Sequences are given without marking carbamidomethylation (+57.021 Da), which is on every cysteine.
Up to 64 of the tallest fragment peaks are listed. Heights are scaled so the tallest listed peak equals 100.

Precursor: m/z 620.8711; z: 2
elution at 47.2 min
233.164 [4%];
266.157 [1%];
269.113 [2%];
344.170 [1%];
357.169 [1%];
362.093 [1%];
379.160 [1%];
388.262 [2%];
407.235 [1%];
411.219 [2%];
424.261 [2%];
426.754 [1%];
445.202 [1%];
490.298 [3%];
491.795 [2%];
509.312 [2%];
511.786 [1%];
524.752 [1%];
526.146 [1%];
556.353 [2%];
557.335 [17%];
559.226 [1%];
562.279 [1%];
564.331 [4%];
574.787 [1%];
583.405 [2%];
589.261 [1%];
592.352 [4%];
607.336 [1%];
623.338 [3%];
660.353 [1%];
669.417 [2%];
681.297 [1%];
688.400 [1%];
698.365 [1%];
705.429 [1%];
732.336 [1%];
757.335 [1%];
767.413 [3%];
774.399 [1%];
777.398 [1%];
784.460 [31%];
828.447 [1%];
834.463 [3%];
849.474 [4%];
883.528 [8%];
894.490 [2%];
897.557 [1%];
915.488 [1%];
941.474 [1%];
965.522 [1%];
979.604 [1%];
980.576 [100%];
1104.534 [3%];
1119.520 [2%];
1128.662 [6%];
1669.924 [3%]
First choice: IFPVNLPALQ[+0.9840]K - 0.50 or IFPVN[+0.9840]LPALQK - 0.20 or something unlisted - 0.30
Same sequence; the site is what is uncertain.
Observed mass: 1239.728 Da
Peak assignments, assuming the first:
y5 557.335
y7 784.460
y8 883.528
y9 980.576
y10²⁺ 564.331
a2 233.164
int. PVNL 424.261
int. PVNLPA 592.352

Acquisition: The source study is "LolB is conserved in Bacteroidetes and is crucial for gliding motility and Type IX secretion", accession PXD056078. The sample derives from Flavobacterium johnsoniae. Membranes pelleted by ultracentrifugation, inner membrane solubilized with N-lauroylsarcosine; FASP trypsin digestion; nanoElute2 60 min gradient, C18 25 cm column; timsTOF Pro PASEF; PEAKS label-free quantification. Proteolysis was carried out with trypsin. Tandem mass spectra were obtained on timsTOF Pro.